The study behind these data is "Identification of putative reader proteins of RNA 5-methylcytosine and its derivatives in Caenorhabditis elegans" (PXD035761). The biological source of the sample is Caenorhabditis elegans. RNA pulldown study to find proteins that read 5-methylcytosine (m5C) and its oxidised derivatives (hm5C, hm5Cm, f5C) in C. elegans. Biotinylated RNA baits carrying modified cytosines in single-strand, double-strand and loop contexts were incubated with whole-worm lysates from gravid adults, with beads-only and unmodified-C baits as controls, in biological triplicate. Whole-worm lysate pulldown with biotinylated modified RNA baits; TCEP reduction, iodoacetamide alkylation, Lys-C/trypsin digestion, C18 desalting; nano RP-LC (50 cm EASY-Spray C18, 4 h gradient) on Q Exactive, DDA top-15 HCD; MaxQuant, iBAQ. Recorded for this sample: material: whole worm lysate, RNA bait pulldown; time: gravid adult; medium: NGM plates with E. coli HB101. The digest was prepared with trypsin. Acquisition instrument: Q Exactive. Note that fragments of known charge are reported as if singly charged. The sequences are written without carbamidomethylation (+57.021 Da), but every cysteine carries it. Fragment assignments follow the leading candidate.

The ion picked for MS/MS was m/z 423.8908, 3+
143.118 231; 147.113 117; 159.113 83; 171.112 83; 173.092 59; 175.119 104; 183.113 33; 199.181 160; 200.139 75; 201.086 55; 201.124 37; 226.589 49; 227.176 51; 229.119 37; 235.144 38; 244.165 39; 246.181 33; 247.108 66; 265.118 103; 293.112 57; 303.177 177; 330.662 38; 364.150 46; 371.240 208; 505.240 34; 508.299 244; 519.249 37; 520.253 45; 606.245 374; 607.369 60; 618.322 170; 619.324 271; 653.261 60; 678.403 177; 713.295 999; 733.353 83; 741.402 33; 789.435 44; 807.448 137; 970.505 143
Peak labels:
175.119	y(1) +R
371.240	y(3) +PV
508.299	y(4) +H
607.369	y(5) +V
678.403	y(6) +A
807.448	y(7) +E
970.505	y(8) +Y
171.112	b(2) +VA
789.435	y(7)-H2O
143.118	a(2)
364.150	int. AEY
Potential peptides: {"VAEYEAVHPVR": "secure, 99%"}
Mods: none; Chemical formula: C57H88N16O17; Calculated mass: 1268.6513 Da; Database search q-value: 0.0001; Taxon: Caenorhabditis elegans; Order not fixed by the main ion series: V1-A2, P9-V10